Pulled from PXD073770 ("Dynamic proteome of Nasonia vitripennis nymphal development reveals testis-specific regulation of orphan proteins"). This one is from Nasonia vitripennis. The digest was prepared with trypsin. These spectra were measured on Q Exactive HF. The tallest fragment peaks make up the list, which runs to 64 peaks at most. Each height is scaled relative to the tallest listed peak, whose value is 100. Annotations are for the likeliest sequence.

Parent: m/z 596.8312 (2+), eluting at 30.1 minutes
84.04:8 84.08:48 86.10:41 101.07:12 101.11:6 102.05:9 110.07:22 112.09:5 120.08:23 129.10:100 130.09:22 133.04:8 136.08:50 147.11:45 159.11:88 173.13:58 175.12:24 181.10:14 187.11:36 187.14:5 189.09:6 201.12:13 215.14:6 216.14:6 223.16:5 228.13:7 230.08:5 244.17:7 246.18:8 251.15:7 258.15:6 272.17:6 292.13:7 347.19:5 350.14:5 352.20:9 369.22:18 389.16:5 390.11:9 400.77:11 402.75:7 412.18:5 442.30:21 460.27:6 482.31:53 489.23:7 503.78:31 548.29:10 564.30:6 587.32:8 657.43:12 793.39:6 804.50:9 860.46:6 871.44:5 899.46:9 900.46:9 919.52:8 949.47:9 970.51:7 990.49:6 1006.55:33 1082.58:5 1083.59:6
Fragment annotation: 147.11 y1+ +K; 246.18 y2+ +V; 442.30 y4+ +PV; 657.43 y6+ +SK; 804.50 y7+ +F; 402.75 y7++; 919.52 y8+ +D; 1006.55 y9+ +S; 503.78 y9++; 187.11 b2+ +SV; 389.16 b4+ +SD; 129.10 y1-H2O+; 130.09 y1-NH3+; 159.11 a2+; 350.14 SDF internal; 84.08 K-NH3 immonium; 101.11 K immonium; 120.08 F immonium
Plausible peptides: {"SVSDFSKPVVK": "99%"}
Modifications: none | Chemical formula: C54H89N13O17 | Calculated monoisotopic mass: 1191.6499 Da | Cleavages seen: 7 of 10 | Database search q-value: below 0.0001